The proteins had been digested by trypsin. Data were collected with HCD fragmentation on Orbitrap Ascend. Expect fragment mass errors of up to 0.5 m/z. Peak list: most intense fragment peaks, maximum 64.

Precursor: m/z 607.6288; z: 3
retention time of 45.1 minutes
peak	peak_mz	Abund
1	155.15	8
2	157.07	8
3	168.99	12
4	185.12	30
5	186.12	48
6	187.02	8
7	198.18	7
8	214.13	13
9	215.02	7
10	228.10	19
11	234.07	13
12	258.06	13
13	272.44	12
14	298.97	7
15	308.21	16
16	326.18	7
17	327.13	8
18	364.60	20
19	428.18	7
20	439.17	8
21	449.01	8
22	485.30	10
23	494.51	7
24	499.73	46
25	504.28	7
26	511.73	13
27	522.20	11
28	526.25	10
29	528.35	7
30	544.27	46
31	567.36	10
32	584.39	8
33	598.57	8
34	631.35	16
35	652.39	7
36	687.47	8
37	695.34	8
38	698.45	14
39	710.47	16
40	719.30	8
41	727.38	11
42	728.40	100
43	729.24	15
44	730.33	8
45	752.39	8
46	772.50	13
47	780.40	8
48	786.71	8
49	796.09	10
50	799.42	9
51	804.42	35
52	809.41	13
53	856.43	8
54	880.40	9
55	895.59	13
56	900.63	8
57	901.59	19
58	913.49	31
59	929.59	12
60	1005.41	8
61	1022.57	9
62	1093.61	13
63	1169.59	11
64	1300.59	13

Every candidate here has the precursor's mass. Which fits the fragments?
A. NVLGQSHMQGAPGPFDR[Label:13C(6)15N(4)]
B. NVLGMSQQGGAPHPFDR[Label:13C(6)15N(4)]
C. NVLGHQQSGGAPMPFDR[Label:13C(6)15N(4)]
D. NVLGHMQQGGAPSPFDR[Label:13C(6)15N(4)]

D - NVLGHMQQGGAPSPFDR[Label:13C(6)15N(4)]. b and y ions matched to peaks: 9 for A, 9 for B, 11 for C and 21 for D.

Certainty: 99%
Identified fragments: {"185.12": "y1", "544.27": "y4", "631.35": "y5", "728.40": "y6", "799.42": "y7", "856.43": "y8", "913.49": "y9", "1169.59": "y11", "1300.59": "y12", "719.30": "y13++", "804.42": "y15++", "214.13": "b2", "327.13": "b3", "652.39": "b6", "780.40": "b7", "1022.57": "b10", "511.73": "b10++", "1093.61": "b11", "526.25": "y4-H2O", "504.28": "b5-NH3", "1005.41": "b10-NH3", "186.12": "a2", "710.47": "y13-H2O++ or y6-H2O", "729.24": "y6 13C"}